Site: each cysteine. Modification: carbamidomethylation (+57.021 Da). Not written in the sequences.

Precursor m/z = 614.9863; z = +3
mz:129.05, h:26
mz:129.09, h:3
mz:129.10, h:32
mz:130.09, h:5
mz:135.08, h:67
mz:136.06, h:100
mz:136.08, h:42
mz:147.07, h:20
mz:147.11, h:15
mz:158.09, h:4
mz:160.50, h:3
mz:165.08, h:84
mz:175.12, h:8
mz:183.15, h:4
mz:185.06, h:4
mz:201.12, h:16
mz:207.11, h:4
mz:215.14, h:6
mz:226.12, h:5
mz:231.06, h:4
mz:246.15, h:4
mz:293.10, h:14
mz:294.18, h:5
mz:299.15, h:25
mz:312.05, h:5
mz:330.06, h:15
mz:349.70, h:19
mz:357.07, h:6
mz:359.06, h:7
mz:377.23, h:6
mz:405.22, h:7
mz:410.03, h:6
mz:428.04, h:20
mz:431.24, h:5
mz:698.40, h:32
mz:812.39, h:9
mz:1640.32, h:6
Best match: DDENKPLVYAPGLHFK
Estimated confidence: 0.90
Calculated monoisotopic mass: 1841.9312 Da
Backbone bonds with an ion: 6 of 15
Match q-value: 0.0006
Measured neutral mass: 1841.937 Da
Peak labels:
mz,ion
129.10,y1-H2O
130.09,y1-NH3
136.08,immonium Y
147.11,y1
226.12,APG internal
231.06,b2
294.18,y2
349.70,y6++
405.22,PGLH internal
431.24,y3
698.40,y6
812.39,b7

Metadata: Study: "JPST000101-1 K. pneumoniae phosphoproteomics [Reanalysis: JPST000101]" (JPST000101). The specimen is from Klebsiella pneumoniae. Recorded for this sample: extract: phosphopeptide enrichment. The peptides result from digestion with trypsin. Instrument: TripleTOF 5600.